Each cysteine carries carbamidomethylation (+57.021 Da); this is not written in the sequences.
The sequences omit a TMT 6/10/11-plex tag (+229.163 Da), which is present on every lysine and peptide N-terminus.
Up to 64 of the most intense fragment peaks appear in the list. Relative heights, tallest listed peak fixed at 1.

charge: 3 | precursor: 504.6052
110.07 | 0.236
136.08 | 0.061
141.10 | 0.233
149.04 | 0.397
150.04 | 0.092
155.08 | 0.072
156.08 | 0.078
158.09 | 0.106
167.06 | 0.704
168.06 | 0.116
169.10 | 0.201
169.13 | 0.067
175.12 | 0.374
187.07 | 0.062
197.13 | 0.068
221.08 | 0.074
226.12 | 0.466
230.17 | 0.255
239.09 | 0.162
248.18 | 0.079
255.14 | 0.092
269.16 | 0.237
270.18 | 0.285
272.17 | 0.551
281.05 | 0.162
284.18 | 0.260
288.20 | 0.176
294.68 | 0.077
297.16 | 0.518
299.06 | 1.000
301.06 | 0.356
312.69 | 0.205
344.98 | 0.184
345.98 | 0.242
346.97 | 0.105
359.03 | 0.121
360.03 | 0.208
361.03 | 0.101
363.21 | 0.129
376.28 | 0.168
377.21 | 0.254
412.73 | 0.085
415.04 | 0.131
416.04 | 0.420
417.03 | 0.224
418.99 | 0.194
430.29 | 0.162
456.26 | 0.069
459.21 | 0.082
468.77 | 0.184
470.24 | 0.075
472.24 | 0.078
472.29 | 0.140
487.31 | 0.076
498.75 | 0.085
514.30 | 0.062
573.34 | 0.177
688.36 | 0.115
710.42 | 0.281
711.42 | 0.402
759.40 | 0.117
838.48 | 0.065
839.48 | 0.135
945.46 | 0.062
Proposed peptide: LSHGEAN[Deamidated]GVEIR (prob. 99%)
PTMs: deamidation on N7; Molecular formula: C61[13C]4H107N18[15N]O22; Monoisotopic mass: 1510.7943 Da; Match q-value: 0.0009
Peak identities:
mz,ion
110.07,imm(H)
158.09,y1-17
175.12,y1
230.17,cleaved tag
284.18,b3^2
288.20,y2
312.69,b4^2
377.21,b5^2
412.73,b6^2
430.29,b2
470.24,b7^2
498.75,b8^2
573.34,y5
688.36,y6
759.40,y7
945.46,y9

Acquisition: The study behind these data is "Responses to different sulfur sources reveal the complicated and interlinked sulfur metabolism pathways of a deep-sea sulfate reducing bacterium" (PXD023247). Sample: Oceanidesulfovibrio marinus. The sample: run type: fraction series; strain: CS1; material: cells. The digest was prepared with trypsin. Note that the data were acquired on Q Exactive Plus with HCD fragmentation.